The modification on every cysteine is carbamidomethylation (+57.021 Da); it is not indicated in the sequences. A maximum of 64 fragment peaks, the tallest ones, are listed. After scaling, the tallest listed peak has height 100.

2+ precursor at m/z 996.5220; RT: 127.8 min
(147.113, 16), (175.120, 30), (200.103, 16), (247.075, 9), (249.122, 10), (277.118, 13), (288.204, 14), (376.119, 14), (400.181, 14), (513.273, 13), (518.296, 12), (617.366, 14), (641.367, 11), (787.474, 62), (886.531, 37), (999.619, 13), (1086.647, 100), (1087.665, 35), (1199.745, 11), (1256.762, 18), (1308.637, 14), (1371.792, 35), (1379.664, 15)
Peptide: FEENTDGISLVGLVTELR (0.99)
Elemental formula: C87H142N22O31 | Theoretical neutral mass: 1991.0211 Da | Matched intensity: 70% | From protein: PD-(D/E)XK motif protein (Pden_2089, A1B3T7) | Location: 229-246
Fragment annotation: 175.120 (y1) | 249.122 (a2) | 277.118 (b2) | 288.204 (y2) | 518.296 (y4) | 617.366 (y5) | 787.474 (y7) | 886.531 (y8) | 999.619 (y9) | 1086.647 (y10) | 1199.745 (y11) | 1256.762 (y12) | 1371.792 (y13)

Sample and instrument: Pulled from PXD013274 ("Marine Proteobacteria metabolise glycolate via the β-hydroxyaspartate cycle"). The sample is from Paracoccus denitrificans PD1222. The sample: strain: PD1222; material: cells; time: mid-exponential phase; extract: SDS lysate, tryptic peptides (SP3). Proteolysis: trypsin. Acquisition instrument: Q Exactive.